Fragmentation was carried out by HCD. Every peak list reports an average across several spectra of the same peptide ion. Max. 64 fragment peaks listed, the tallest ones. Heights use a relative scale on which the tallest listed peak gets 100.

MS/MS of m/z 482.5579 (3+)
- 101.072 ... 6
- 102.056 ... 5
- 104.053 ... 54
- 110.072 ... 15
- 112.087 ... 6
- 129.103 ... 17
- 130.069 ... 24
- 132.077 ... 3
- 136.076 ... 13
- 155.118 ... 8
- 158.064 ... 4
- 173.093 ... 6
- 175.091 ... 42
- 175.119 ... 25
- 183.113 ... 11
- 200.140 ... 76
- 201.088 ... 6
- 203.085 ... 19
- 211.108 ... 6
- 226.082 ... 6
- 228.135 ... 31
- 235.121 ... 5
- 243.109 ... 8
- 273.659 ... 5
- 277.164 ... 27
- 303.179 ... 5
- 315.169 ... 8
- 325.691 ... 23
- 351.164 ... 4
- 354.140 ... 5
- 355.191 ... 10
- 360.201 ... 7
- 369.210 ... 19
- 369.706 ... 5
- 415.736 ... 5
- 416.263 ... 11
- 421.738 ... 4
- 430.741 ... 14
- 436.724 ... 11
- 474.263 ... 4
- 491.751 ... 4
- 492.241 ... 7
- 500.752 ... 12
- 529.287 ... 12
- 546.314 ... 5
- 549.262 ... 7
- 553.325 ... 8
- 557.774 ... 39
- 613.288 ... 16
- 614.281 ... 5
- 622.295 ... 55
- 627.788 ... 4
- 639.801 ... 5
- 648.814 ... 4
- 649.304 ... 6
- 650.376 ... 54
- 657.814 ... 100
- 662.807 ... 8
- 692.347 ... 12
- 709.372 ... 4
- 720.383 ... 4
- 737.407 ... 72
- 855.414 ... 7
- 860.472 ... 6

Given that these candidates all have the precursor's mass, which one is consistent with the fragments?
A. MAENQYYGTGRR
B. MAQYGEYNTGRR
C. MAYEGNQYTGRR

Choice A (MAENQYYGTGRR). Matched fragment ions of the b and y series: 11 for A, 4 for B and 4 for C.

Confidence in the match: very strong
Fragment assignments: y_11(2+) (657.814), y_10(2+) (622.295), imm. M (104.053), a_2 (175.091), y_9(2+) (557.774), y_1 (175.119), b_2 (203.085), y_10-H2O(2+) (613.288), imm. Y (136.076), y_5-NH3 (529.287), y_6-NH3 (692.347), y_8(2+) (500.752), y_7(2+) (436.724), y_6(2+) (355.191), internal NQ (243.109), y_7-NH3 (855.414), y_9-NH3(2+) (549.262), y_8-NH3(2+) (492.241), y_11-NH3(2+) (649.304), imm. R-NH3 (112.087), imm. Q (101.072), internal AE (201.088), internal AE-CO (173.093), y_5 (546.314), imm. E (102.056), y_5(2+) (273.659), y_6 (709.372), y_11-H2O(2+) (648.814), y_8-H2O(2+) (491.751)